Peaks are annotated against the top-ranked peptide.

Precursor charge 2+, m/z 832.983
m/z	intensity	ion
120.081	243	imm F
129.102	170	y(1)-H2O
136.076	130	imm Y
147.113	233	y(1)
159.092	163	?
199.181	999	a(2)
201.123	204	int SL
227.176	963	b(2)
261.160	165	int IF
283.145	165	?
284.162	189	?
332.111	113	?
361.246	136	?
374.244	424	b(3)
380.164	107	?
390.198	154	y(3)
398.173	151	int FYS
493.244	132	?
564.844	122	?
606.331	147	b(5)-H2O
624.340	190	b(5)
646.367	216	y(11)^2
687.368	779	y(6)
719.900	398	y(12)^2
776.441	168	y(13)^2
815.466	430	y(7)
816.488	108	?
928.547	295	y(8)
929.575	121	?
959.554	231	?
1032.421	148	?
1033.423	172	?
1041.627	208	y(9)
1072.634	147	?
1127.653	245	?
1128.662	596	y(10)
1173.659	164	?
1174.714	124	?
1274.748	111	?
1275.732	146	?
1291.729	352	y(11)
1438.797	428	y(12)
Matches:
1. IIFYSLIKPSINEK | 0.99
PTMs: none
Formula: C80H129N17O21
Monoisotopic mass: 1663.9549 Da
Matched intensity: 74%
Backbone bonds with an ion: 10 of 13
From protein: ATP-dependent RNA helicase SUPV3L1, mitochondrial (SUPV3L1, Q8IYB8)
Location: 438-451
Organism: Homo sapiens
Order taken from the database: P9-I11, N12-E13

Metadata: The biological material was derived from Homo sapiens. Proteolytic enzyme: trypsin. The spectra were recorded with HCD fragmentation.